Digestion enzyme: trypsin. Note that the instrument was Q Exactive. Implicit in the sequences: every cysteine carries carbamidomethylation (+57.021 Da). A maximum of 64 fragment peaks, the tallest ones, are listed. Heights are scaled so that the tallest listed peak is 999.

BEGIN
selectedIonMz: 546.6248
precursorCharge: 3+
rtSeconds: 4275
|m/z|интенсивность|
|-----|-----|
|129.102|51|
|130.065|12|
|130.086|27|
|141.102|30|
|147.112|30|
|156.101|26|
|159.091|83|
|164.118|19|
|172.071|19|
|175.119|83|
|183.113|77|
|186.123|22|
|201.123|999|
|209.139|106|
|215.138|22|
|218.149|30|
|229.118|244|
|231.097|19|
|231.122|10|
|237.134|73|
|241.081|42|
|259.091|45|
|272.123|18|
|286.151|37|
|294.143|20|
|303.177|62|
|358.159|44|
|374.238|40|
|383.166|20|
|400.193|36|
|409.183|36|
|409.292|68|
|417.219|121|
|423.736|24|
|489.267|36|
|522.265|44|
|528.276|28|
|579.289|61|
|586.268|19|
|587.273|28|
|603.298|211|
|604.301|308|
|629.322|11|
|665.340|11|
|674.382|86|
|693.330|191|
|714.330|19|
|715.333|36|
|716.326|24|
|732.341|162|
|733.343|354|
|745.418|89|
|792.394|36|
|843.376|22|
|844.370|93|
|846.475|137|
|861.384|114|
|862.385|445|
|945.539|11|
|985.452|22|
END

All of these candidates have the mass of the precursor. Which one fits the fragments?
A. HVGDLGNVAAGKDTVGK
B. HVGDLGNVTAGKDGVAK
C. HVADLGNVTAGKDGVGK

(B)
Matched b and y ions stand at 10 for A, 15 for B and 2 for C.

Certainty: very strong
What each peak is: 129.102 = y1-18, 130.086 = y1-17, 147.112 = y1, 201.123 = y2-17, 209.139 = a2, 218.149 = y2, 237.134 = b2, 272.123 = int. VGD, 374.238 = y4, 409.183 = b4, 423.736 = y9^2, 489.267 = y5, 522.265 = b5, 579.289 = b6, 665.340 = a7, 674.382 = y7, 693.330 = b7, 745.418 = y8, 792.394 = b8, 846.475 = y9, 945.539 = y10
Probable second peptide in the scan: DLEEWNQR [z=2] - 175.119 = y1, 229.118 = b2, 303.177 = y2, 358.159 = b3, 417.219 = y3, 603.298 = y4, 732.341 = y5, 861.384 = y6